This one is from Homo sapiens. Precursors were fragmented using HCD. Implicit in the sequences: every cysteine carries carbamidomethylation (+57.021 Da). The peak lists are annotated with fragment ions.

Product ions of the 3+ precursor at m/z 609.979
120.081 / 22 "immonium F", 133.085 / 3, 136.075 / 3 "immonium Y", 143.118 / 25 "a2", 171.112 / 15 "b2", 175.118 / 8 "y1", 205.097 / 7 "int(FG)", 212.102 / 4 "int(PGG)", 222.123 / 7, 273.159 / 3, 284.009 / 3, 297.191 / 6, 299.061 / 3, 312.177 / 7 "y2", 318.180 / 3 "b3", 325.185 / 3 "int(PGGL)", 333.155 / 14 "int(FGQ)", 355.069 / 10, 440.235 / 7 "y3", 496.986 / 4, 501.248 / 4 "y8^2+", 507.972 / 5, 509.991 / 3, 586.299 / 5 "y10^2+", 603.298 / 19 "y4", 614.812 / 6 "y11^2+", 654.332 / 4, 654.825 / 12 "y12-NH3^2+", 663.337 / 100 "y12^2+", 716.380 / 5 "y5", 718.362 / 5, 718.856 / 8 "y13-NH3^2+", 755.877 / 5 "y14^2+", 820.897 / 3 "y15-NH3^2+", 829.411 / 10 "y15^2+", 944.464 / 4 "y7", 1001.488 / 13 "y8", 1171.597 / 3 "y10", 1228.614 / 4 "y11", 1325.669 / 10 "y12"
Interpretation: AVFGQPGGLGNNIYQHR - 99%
PTMs: none | Molecular formula: C81H122N26O23 | Calculated monoisotopic mass: 1826.9176 Da | Intensity explained: 86% | Bonds covered: 12 of 16 | Protein match: YTH domain-containing family protein 1 (YTHDF1, Q9BYJ9) | Location: 103-119 | Species: Homo sapiens